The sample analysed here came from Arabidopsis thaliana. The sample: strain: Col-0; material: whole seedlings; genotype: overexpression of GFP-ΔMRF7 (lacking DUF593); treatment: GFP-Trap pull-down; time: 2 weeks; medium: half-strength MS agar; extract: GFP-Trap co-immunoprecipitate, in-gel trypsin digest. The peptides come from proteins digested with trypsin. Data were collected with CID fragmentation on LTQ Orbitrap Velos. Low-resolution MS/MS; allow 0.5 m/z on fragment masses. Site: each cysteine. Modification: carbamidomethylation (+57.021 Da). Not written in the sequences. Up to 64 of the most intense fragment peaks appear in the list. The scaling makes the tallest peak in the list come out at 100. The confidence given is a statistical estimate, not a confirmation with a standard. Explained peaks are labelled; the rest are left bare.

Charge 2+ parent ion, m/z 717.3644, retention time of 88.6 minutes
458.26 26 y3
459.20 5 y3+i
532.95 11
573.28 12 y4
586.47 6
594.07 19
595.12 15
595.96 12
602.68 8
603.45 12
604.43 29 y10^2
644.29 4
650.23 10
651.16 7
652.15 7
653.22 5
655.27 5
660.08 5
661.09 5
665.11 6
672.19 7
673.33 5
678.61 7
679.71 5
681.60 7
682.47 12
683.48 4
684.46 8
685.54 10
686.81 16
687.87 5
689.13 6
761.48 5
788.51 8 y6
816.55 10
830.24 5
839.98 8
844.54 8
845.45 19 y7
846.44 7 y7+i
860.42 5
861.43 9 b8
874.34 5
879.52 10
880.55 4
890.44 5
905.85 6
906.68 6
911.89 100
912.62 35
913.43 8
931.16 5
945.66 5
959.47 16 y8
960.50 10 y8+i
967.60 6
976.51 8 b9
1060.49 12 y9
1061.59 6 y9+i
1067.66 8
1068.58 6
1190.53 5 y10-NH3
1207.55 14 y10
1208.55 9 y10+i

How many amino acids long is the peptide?
Peptide length = 12 residues.

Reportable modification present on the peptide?
Nope.

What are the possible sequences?
IIFTNGSQDPWR (confidence 99%)